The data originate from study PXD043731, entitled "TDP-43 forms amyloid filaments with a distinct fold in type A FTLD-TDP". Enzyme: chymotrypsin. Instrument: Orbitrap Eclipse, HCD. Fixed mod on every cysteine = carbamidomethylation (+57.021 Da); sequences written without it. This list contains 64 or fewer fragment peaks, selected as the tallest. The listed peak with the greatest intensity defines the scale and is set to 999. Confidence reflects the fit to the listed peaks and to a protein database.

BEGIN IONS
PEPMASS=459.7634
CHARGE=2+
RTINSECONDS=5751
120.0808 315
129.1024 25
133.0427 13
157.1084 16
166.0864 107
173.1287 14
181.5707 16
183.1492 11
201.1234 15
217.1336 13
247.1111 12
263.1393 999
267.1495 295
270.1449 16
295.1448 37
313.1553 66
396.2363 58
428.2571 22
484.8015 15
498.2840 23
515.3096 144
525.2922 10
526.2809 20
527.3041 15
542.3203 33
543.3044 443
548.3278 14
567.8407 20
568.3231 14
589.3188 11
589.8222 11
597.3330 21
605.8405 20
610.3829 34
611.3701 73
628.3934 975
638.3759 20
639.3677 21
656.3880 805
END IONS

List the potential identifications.
RPAAFLPF (almost certain)

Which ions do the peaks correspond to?
166.0864: y1+
263.1393: y2+
396.2363: b4+
543.3044: b5+
656.3880: b6+
525.2922: b5-H2O+
526.2809: b5-NH3+
638.3759: b6-H2O+
639.3677: b6-NH3+
515.3096: a5+
628.3934: a6+
120.0808: immonium F

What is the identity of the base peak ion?
Ion y2+ is the peak at m/z 263.1393: the last 2 residues (PF), charge 1+.

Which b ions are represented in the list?
b4, b5 and b6.

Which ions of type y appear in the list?
y1 and y2.